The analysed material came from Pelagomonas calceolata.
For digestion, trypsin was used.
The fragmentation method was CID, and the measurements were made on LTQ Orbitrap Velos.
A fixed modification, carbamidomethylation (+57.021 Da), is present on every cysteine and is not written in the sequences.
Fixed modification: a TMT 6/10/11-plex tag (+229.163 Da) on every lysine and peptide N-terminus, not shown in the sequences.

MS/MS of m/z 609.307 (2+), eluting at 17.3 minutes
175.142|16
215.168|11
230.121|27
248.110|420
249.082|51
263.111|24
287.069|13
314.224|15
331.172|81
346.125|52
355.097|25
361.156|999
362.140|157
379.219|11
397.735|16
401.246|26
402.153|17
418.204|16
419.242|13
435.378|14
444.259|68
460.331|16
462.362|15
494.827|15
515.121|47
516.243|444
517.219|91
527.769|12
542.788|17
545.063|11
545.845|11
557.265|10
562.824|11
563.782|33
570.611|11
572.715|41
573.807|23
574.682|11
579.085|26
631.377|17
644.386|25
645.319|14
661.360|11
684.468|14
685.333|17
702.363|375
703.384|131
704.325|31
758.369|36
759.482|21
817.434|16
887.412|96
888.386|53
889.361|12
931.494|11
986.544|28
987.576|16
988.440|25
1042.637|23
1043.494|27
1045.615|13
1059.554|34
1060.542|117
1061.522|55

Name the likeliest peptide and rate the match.
GNDAGNEVGR
Match probability: 0.99

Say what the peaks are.
702.363: y_7
401.246: b_2
516.243: b_3
758.369: b_6
887.412: b_7
1043.494: b_9
557.265: y_5-NH3
685.333: y_7-NH3

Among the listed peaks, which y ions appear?
y7.

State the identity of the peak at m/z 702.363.
m/z 702.363 is identified as y_7, representing the last 7 residues (AGNEVGR), charge 1+.

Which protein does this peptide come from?
Uncharacterized protein (PECAL_3P17300, A0A8J2SJL6), residues 249 to 258.

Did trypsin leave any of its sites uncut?
None present.